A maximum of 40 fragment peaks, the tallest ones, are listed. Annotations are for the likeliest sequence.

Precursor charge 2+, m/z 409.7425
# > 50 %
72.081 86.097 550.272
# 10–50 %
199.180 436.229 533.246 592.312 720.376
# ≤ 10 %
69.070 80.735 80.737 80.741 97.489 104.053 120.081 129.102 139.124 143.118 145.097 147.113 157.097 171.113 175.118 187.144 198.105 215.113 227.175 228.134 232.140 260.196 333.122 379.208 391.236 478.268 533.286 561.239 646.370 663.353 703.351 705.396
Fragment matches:
147.11 y1
260.20 y2
391.24 y3
478.27 y4
592.31 y5
705.40 y6
227.18 b2
129.10 y1-H2O
199.18 a2
333.12 int(NSM)
86.10 imm L/I
104.05 imm M
Proposed sequence: LINSMLK
Confidence in the match: 0.99
Not ruled out: none found
Mods: none
Molecular formula: C36H67N9O10S
Calculated mass: 817.4732 Da
Precursor mass error: -3.3 ppm
Precursor neutral mass: 817.470 Da
Order not fixed by the main ion series: none
Further peaks fit a co-eluting peptide: VGINGFGR/2 at m/z 410.23, with b2 157.10, y1 175.12, y2 232.14, y3 379.21, y4 436.23, y5 550.27, y6 663.35, y7 720.38

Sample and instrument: Sample species: Schistosoma mansoni. Conditions of this sample: material: esophageal fragment of adult worm; time: adult, 45 days after mouse infection. Peptides were produced with trypsin as the protease. The instrument was Q Exactive HF.